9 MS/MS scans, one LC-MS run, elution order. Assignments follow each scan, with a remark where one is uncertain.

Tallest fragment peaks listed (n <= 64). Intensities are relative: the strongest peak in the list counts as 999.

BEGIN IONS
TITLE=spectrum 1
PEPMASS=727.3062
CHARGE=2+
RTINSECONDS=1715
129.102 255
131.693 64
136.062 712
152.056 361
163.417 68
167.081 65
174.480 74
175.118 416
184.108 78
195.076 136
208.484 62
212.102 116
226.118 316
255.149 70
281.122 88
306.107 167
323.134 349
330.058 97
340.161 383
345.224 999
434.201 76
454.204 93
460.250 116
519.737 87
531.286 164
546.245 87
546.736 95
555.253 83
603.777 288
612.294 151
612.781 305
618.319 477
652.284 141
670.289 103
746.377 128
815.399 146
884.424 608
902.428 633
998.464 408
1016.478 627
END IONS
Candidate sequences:
1) NPQNSS(ph)QSADGLR (confidence 95%)
Molecular formula: C53H89N20O26P | Explained intensity: 54% | Protein match: Splicing factor U2AF 35 kDa subunit (U2AF1, Q01081) | Protein positions: 54-66 | Species: Homo sapiens | Precursor neutral mass: 1452.598 Da
Annotation: 175.12 y1; 345.22 y3; 460.25 y4; 531.29 y5; 618.32 y6; 746.38 y7; 670.29 y12^2; 212.10 b2; 340.16 b3; 454.20 b4; 815.40 y8-H3PO4; 902.43 y9-H3PO4; 1016.48 y10-H3PO4; 195.08 b2-NH3; 323.13 b3-NH3; 184.11 a2; 226.12 internal PQ

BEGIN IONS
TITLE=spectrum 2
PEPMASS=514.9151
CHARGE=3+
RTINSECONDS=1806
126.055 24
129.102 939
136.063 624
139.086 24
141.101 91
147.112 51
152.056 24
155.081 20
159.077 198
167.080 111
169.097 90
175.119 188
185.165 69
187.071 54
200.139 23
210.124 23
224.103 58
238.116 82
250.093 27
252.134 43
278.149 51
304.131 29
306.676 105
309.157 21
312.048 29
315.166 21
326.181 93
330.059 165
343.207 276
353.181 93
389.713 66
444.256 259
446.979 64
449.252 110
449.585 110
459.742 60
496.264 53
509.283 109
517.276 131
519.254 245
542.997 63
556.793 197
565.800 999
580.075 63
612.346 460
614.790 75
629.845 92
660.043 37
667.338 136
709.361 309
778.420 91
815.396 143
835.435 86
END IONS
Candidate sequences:
1) DAKPPTGPS(ph)PATPAR (confidence 99%)
Molecular formula: C63H104N19O24P | Explained intensity: 48% | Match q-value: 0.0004 | Protein match: P2Y purinoceptor 2 (P2RY2, P41231) | Protein positions: 319-333 | Species: Homo sapiens | Precursor neutral mass: 1541.723 Da
Annotation: 175.12 y1; 343.21 y3; 444.26 y4; 612.35 y6; 306.68 y6^2; 614.79 y12^2; 187.07 b2; 315.17 b3; 667.34 b7; 326.18 y3-NH3; 778.42 y8-H3PO4; 389.71 y8-H3PO4^2; 835.44 y9-H3PO4; 517.28 y11-H3PO4^2; 565.80 y12-H3PO4^2; 629.85 y13-H3PO4^2; 159.08 a2; 141.10 internal PA-CO; 155.08 internal GP; 169.10 internal PA; 200.14 internal AK; 353.18 internal PPTG

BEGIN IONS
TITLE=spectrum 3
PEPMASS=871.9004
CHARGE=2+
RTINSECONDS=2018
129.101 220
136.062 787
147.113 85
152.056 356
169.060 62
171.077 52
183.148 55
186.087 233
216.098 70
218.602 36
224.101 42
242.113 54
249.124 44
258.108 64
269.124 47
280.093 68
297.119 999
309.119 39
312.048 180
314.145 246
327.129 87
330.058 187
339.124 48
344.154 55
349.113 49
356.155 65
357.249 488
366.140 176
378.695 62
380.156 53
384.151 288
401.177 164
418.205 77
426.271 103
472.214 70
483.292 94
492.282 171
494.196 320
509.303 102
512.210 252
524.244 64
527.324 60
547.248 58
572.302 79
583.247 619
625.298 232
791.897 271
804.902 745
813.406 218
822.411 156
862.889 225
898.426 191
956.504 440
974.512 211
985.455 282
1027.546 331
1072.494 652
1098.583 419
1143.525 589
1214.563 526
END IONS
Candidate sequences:
1) QGQSQAASSSSVTS(ph)PIK (confidence 98%)
Molecular formula: C67H116N21O31P | Explained intensity: 53% | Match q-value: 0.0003 | Protein match: Cyclin-T2 (CCNT2, O60583) | Protein positions: 467-483 | Species: Homo sapiens | Precursor neutral mass: 1741.786 Da
Annotation: 147.11 y1; 357.25 y3; 524.24 y4; 625.30 y5; 898.43 y8; 985.46 y9; 1072.49 y10; 1143.53 y11; 1214.56 y12; 186.09 b2; 314.15 b3; 401.18 b4; 129.10 y1-H2O; 426.27 y4-H3PO4; 974.51 y10-H3PO4; 169.06 b2-NH3; 297.12 b3-NH3; 384.15 b4-NH3; 512.21 b5-NH3; 583.25 b6-NH3; 862.89 p-H2O^2; 216.10 internal QS; 344.15 internal QSQ

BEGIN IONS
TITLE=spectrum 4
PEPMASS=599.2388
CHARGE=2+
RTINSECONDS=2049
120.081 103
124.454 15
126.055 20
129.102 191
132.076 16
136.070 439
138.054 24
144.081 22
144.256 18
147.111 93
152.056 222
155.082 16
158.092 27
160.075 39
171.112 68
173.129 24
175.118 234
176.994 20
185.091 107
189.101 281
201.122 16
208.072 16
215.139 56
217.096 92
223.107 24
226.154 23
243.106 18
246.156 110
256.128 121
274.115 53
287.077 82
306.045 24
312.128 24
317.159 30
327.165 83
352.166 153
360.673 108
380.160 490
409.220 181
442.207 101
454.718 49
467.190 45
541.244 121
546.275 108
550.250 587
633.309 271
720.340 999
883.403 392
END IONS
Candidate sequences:
1) S(ph)FYSSHYAR (confidence 99%)
Molecular formula: C51H69N14O18P | Explained intensity: 65% | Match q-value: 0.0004 | Protein match: Periphilin-1 (PPHLN1, Q8NEY8) | Protein positions: 110-118 | Species: Homo sapiens | Precursor neutral mass: 1196.463 Da
Annotation: 175.12 y1; 246.16 y2; 409.22 y3; 546.28 y4; 633.31 y5; 317.16 y5^2; 720.34 y6; 360.67 y6^2; 883.40 y7; 442.21 y7^2; 158.09 y1-NH3; 352.17 y6-NH3^2; 217.10 b2-H3PO4; 380.16 b3-H3PO4; 467.19 b4-H3PO4; 287.08 a2; 550.25 p-H3PO4^2; 312.13 internal SSH; 120.08 Imm-F

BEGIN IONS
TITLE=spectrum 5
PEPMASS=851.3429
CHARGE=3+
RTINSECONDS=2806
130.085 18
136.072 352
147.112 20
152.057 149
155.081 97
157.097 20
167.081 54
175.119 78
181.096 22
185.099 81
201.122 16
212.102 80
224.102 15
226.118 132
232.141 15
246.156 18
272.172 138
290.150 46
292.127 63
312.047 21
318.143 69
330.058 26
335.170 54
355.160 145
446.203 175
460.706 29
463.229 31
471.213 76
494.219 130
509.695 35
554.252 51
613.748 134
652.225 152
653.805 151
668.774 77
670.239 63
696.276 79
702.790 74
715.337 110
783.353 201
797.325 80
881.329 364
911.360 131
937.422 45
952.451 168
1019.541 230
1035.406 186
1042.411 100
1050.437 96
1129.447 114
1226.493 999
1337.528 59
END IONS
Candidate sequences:
1) RNS(ph)MTPNPGYQPSMNTSDMMGR (confidence 95%)
2) RNSMT(ph)PNPGYQPSMNTSDMMGR (confidence 5%)
Localization is not certain.
Molecular formula: C98H159N32O38PS4 | Explained intensity: 64% | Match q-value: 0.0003 | Protein match: AT-rich interactive domain-containing protein 1A (ARID1A, O14497) | Protein positions: 1202-1223 | Species: Homo sapiens | Precursor neutral mass: 2551.007 Da
Annotation (best match): 175.12 y1; 232.14 y2; 494.22 y4; 696.28 y6; 797.33 y7; 911.36 y8; 1042.41 y9; 1129.45 y10; 1226.49 y11; 613.75 y11^2; 670.24 b5; 881.33 b7; 1035.41 b9; 1337.53 y12-NH3; 668.77 y12-H2O^2; 471.21 b4-H3PO4; 652.23 b5-H2O; 783.35 b7-H3PO4; 937.42 b9-H3PO4; 509.70 b9-NH3^2; 155.08 internal PG; 212.10 internal PN; 226.12 internal QP; 292.13 internal YQ; 318.14 internal PGY; 446.20 internal PGYQ

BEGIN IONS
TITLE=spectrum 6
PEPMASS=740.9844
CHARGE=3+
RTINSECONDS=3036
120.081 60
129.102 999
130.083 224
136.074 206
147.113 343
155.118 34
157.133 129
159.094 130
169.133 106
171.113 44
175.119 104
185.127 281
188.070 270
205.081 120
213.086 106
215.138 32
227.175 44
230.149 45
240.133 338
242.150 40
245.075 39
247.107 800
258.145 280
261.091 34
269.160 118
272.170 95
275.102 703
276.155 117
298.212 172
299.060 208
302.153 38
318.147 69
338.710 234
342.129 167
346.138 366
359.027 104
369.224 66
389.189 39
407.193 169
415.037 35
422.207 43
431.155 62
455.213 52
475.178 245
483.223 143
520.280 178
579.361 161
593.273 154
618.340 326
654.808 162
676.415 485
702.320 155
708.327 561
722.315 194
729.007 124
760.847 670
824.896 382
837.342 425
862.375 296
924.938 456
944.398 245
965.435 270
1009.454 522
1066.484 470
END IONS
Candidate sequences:
1) (ac)-S(ph)YAEKPDEITKDEWMEK (confidence 99%)
Molecular formula: C94H142N21O37PS | Explained intensity: 58% | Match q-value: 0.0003 | Protein match: Glucose-induced degradation protein 8 homolog (GID8, Q9NWU2) | Protein positions: 2-18 | Species: Homo sapiens | Precursor neutral mass: 2219.931 Da
Annotation: 147.11 y1; 276.16 y2; 407.19 y3; 593.27 y4; 722.32 y5; 837.34 y6; 965.44 y7; 483.22 y7^2; 1066.48 y8; 654.81 y10^2; 760.85 y12^2; 824.90 y13^2; 924.94 y15^2; 129.10 y1-H2O; 258.15 y2-H2O; 275.10 b2-H3PO4; 346.14 b3-H3PO4; 475.18 b4-H3PO4; 944.40 b8-H3PO4; 708.33 p-H3PO4^3; 213.09 internal PD; 215.14 internal IT; 230.15 internal TK; 245.08 internal DE; 261.09 internal ME; 342.13 internal PDE; 431.16 internal DEW; 455.21 internal PDEI; 136.07 Imm-Y; 159.09 Imm-W

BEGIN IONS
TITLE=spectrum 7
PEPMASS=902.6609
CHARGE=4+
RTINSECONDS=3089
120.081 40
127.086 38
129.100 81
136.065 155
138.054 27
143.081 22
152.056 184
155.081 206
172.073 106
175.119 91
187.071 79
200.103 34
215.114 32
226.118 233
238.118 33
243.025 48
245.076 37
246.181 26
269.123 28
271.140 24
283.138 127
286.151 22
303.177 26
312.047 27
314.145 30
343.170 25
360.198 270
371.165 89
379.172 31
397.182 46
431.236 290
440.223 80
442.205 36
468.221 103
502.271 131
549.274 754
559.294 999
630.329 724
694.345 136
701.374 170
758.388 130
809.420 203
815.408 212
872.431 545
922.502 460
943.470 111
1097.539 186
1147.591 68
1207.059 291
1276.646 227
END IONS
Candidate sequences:
1) ES(ph)PRPLQLPGAEGPAISDGEEGGGEPGAGGGAAGAAGAGR (confidence 80%)
2) ESPRPLQLPGAEGPAIS(ph)DGEEGGGEPGAGGGAAGAAGAGR (confidence 10%)
Localization is not certain.
Protein match: La-related protein 1 (LARP1, Q6PKG0) | Protein positions: 74-113 | Species: Homo sapiens | Precursor neutral mass: 3606.614 Da
Annotation (best match): 175.12 y1; 303.18 y3; 360.20 y4; 431.24 y5; 502.27 y6; 559.29 y7; 630.33 y8; 758.39 y10; 815.41 y11; 872.43 y12; 943.47 y13; 1097.54 y15; 549.27 y15^2; 215.11 y2-NH3; 286.15 y3-NH3; 343.17 y4-NH3; 1207.06 b25-H3PO4^2; 127.09 internal PG-CO; 143.08 internal AA; 155.08 internal PG; 172.07 internal GGG; 187.07 internal EG; 200.10 internal GAA; 226.12 internal PGA; 271.14 internal AAGA; 283.14 internal PGAG; 397.18 internal PGAGGG

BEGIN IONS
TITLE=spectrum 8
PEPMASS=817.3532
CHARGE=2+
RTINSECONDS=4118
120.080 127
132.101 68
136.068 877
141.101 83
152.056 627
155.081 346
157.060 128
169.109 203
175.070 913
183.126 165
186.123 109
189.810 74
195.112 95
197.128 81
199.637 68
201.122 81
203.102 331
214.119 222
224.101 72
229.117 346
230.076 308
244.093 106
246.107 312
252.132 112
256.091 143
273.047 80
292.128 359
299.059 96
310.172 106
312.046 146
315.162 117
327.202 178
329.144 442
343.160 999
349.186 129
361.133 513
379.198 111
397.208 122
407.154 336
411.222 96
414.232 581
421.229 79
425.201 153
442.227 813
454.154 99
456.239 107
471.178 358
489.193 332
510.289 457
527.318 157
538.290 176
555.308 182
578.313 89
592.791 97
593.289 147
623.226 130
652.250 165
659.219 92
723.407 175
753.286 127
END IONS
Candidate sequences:
1) LDNVLLDTYQDASS(ph) (confidence 75%)
2) LDNVLLDTYQDAS(ph)S (confidence 25%)
Localization is not certain.
Protein match: O-phosphoseryl-tRNA(Sec) selenium transferase (SEPSECS, Q9HD40) | Protein positions: 488-501 | Species: Homo sapiens | Precursor neutral mass: 1632.692 Da
Annotation (best match): 273.05 y2; 229.12 b2; 343.16 b3; 442.23 b4; 555.31 b5; 175.07 y2-H3PO4; 246.11 y3-H3PO4; 361.13 y4-H3PO4; 489.19 y5-H3PO4; 652.25 y6-H3PO4; 425.20 b4-NH3; 538.29 b5-NH3; 201.12 a2; 315.16 a3; 414.23 a4; 527.32 a5; 327.20 internal NVL; 329.14 internal DNV; 407.15 internal YQD

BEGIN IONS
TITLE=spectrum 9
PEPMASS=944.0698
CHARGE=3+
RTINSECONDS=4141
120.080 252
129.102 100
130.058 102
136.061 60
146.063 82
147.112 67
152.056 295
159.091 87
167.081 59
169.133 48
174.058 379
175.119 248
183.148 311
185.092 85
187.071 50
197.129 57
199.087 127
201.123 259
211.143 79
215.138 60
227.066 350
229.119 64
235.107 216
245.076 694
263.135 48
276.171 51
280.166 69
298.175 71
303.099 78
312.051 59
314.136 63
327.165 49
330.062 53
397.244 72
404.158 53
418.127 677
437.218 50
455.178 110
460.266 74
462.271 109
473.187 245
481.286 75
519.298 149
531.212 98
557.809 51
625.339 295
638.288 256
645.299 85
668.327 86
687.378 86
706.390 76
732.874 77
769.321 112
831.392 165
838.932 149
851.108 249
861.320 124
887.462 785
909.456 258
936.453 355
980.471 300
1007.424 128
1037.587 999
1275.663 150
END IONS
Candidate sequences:
1) (ac)-MEDLDQSPLVS(ph)SSDS(ph)PPRPQPAFK (confidence 30%)
2) (ac)-MEDLDQSPLVSSS(ph)DS(ph)PPRPQPAFK (confidence 20%)
3) (ac)-MEDLDQSPLVSS(ph)SDS(ph)PPRPQPAFK (confidence 15%)
4) (ac)-MEDLDQSPLVS(ph)SS(ph)DSPPRPQPAFK (confidence 10%)
Localization is not certain.
Precursor neutral mass: 2829.188 Da
Annotation (best match): 147.11 y1; 462.27 y4; 687.38 y6; 1037.59 y9; 519.30 y9^2; 174.06 b1; 303.10 b2; 418.13 b3; 531.21 b4; 861.32 b7; 129.10 y1-H2O; 276.17 y2-H2O; 831.39 y15-H3PO4^2; 936.45 y17-H3PO4^2; 146.06 a1; 280.17 internal SPL-H2O; 298.18 internal SPL; 397.24 internal SPLV; 473.19 internal EDLD; 120.08 Imm-F

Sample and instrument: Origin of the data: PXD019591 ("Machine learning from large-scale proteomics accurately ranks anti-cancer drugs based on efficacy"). Sample species: Homo sapiens. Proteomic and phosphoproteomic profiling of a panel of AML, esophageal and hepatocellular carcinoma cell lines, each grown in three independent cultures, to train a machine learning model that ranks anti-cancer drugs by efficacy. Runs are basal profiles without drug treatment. The sample: material: cancer cell line. Protein cleavage by trypsin. Mass spectrometer: Q Exactive Plus.